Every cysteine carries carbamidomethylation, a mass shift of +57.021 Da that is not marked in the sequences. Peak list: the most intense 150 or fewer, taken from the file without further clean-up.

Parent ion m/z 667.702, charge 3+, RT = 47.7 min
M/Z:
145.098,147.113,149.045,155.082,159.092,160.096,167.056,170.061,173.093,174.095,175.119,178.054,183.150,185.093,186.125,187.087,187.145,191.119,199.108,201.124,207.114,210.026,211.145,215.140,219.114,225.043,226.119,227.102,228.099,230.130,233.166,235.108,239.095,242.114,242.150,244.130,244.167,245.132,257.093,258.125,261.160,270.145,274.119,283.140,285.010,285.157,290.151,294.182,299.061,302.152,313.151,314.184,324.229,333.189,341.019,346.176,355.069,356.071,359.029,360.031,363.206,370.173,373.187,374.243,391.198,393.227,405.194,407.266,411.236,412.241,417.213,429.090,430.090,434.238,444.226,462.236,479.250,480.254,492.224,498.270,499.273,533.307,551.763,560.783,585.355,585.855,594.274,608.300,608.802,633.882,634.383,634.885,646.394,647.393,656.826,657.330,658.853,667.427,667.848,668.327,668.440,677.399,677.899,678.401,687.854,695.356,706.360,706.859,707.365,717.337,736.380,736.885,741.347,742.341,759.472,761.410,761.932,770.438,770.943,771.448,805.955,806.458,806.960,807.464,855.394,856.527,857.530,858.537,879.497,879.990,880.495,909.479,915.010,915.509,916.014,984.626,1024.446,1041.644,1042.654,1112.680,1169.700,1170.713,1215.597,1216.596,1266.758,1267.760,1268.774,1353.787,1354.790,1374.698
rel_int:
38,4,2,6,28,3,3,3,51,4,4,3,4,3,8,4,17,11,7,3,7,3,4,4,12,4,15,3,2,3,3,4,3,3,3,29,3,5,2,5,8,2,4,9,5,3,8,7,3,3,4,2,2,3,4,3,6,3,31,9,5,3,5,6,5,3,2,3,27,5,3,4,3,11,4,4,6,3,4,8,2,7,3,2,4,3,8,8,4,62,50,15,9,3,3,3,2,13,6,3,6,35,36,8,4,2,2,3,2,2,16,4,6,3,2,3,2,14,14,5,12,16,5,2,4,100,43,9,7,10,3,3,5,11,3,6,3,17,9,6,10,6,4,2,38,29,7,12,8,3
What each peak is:
ion	m/z
y1 +R	175.12
y3 +GT	333.19
y4 +T	434.24
y5 +V	533.31
y6 +L	646.39
y7 +I	759.47
y8 +P	856.53
y9 +K	984.63
y10 +G	1041.64
y11 +A	1112.68
y12 +G	1169.70
y12^2	585.36
y13 +P	1266.76
y13^2	633.88
y14 +S	1353.79
y14^2	677.40
y15^2 +W	770.44
y16^2 +A	805.96
y17^2 +F	879.50
y18^2 +A	915.01
b2 +TA	173.09
b3 +A	244.13
b4 +F	391.20
b5 +A	462.24
y4-NH3	417.21
y15-NH3^2	761.93
b2-H2O	155.08
b3-H2O	226.12
b4-H2O	373.19
b5-H2O	444.23
b7-H2O	717.34
a2	145.10
a4	363.21
int PI-CO	183.15
int SP	185.09
int GK	186.13
int AF-CO	191.12
int VT	201.12
int PI	211.15
int AF	219.11
int AW-CO	230.13
int SPG	242.11
int AW	258.13
int WS	274.12
int PGAG	283.14
int AAF	290.15
int SPGA	313.15
int GAGK	314.18
int PIL	324.23
int FAW	405.19
int PGAGK	411.24
int FAWS	492.22
imm. W	159.09
imm. W 13C	160.10
b2 13C	174.10
b3 13C	245.13
int PGAGK 13C	412.24
y12^2 13C	585.86
y13^2 13C	634.38
y13^2 13C2	634.89
y6 13C	647.39
y14^2 13C	677.90
y14^2 13C2	678.40
y15^2 13C	770.94
y15^2 13C2	771.45
y16^2 13C	806.46
y16^2 13C2	806.96
y16^2 13C3	807.46
y8 13C	857.53
y8 13C2	858.54
y18^2 13C	915.51
y18^2 13C2	916.01
y10 13C	1042.65
y12 13C	1170.71
y13 13C	1267.76
y13 13C2	1268.77
y14 13C	1354.79
Match: TAAFAWSPGAGKPILVTGTR
Estimated confidence: 99%
Modified residues: none
Elemental formula: C92H145N25O25
Bonds covered: 17 of 19
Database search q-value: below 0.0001
From protein: Protein transport protein SEC31 (FUG_LOCUS356255, A0A2H3G5T3)
Protein's organism: Gibberella zeae
Observed mass: 2000.084 Da

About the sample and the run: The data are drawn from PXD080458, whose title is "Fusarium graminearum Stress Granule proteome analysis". The biological source of the sample is Fusarium graminearum. Experimental condition: extract: stress granule-enriched fraction. Digested with trypsin. Which instrument? Q Exactive.